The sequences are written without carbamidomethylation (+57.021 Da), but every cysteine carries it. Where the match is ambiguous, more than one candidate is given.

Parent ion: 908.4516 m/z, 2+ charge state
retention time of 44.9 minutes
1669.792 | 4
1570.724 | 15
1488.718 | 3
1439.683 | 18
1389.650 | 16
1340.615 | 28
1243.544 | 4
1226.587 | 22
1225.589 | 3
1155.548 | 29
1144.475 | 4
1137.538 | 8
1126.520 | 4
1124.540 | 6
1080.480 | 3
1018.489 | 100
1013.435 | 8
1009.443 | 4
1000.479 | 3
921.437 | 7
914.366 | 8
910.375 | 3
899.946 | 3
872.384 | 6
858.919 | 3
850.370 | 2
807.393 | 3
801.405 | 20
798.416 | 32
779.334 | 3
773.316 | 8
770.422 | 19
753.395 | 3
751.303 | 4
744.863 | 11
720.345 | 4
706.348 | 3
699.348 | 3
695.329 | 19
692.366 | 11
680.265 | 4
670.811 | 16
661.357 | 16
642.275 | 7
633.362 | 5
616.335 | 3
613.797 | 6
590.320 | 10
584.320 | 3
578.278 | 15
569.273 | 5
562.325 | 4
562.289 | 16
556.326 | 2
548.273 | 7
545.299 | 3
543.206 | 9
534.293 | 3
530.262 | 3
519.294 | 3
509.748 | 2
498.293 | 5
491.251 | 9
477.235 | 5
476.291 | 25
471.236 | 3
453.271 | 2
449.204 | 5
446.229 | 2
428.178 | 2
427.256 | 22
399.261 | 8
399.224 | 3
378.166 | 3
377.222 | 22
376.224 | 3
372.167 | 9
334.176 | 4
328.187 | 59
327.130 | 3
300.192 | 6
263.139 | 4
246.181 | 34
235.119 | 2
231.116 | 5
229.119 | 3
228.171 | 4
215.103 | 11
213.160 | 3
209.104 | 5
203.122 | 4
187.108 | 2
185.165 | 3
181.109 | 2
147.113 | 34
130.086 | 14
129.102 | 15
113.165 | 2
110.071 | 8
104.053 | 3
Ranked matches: {"VDIVYAHPNDTDVMVK": "very strong"}
Elemental formula: C80H126N20O26S; Theoretical neutral mass: 1814.8873 Da; Precursor error: +0.7 ppm; Intensity explained: 85%; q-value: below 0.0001; Protein: L-asparagine amidohydrolase (ansA, A0AA86AQI4); Protein positions: 236-251; Species: Sulfurospirillum multivorans
What each peak is:
104.053: imm(M)
110.071: imm(H)
129.102: y(1)-H2O
130.086: y(1)-NH3
147.113: y(1)
181.109: AH-CO internal
185.165: IV-CO internal
187.108: a(2)
203.122: VM-CO internal
209.104: AH internal
213.160: IV internal
215.103: b(2)
228.171: y(2)-H2O
229.119: DI internal
231.116: VM internal
235.119: HP internal
246.181: y(2)
263.139: VY internal
300.192: a(3)
327.130: PND internal
328.187: b(3)
334.176: VYA internal
372.167: YAH internal
376.224: IVY internal
377.222: y(3)
399.261: a(4)
427.256: b(4)
428.178: PNDT internal
471.236: VYAH internal
476.291: y(4)
491.251: DIVY internal
509.748: y(9)^2+
543.206: PNDTD internal
562.325: a(5)
569.273: y(10)-H2O^2+
578.278: y(10)^2+
590.320: b(5)
613.797: y(11)^2+
633.362: a(6)
642.275: PNDTDV internal
661.357: b(6)
670.811: b(12)^2+
692.366: y(6)
695.329: y(12)^2+
720.345: b(13)^2+
744.863: y(13)^2+
770.422: a(7)
798.416: b(7)
801.405: y(14)^2+
807.393: y(7)
858.919: y(15)^2+
899.946: p-NH3^2+
921.437: y(8)
1000.479: y(9)-H2O
1018.489: y(9)
1124.540: b(10)
1137.538: y(10)-H2O
1155.548: y(10)
1225.589: b(11)
1226.587: y(11)
1340.615: b(12)
1389.650: y(12)
1439.683: b(13)
1488.718: y(13)
1570.724: b(14)
1669.792: b(15)

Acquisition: The study covers Sulfurospirillum multivorans and Sulfurospirillum cavolei NBRC 109482. Cells lysed by bead mill; crude extract run briefly into SDS gel, band excised, reduced, alkylated, trypsin digested, ZipTip desalted; nano-LC C18 90 min gradient, Orbitrap Fusion DDA with HCD. Sample conditions: material: cells; extract: crude extract, short SDS gel cleanup. Digestion was done with trypsin. MS/MS on Orbitrap Fusion, fragmentation by HCD.